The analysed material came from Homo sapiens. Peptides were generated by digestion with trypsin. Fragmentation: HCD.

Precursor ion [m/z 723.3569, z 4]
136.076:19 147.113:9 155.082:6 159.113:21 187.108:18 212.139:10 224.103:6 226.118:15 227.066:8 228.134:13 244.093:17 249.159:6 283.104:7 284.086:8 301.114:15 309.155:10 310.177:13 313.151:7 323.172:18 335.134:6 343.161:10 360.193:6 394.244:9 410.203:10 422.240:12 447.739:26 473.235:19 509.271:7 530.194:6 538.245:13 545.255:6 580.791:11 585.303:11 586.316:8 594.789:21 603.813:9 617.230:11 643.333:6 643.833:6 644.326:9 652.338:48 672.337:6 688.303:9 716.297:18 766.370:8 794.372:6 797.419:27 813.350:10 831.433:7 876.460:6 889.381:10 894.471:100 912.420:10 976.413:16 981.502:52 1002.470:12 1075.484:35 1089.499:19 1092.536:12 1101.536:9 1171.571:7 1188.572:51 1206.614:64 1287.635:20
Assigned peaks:
136.076,immonium Y
147.113,y1
155.082,int. GP
159.113,a2
187.108,b2
226.118,b3-H2O
228.134,int. VQ
244.093,int. QD
301.114,int. QDG
309.155,int. PPN
310.177,y2
313.151,int. PQS
323.172,int. PPQ
343.161,int. VQD
360.193,int. PVY
410.203,int. PPQS
422.240,int. PPNI
447.739,y7²⁺
473.235,y3
538.245,b10²⁺
585.303,int. PPNIY
594.789,b11²⁺
603.813,y10²⁺
643.333,y11-H2O²⁺
643.833,y11-H2O²⁺ M+1
644.326,b12²⁺
652.338,y11²⁺
672.337,y12-NH3²⁺
688.303,a7
716.297,b7
794.372,b15²⁺
797.419,y6
813.350,b8
894.471,y7
912.420,b9
981.502,y8
1075.484,b10
1092.536,y9-NH3
1188.572,b11
1206.614,y10
1287.635,b12
Candidate sequences:
* VSGDYGHPVYIVQDGPPQSPPNIYYK	0.99
Modifications: none | Theoretical neutral mass: 2889.3974 Da | Precursor error: +0.4 ppm | Explained intensity: 80% | Backbone bonds with an ion: 15 of 25 | Organism: Homo sapiens | Observed mass: 2889.398 Da | Order not shown by the fragments: V1-S2, G3-H7, Q13-G15, P17-Q18, P21-I23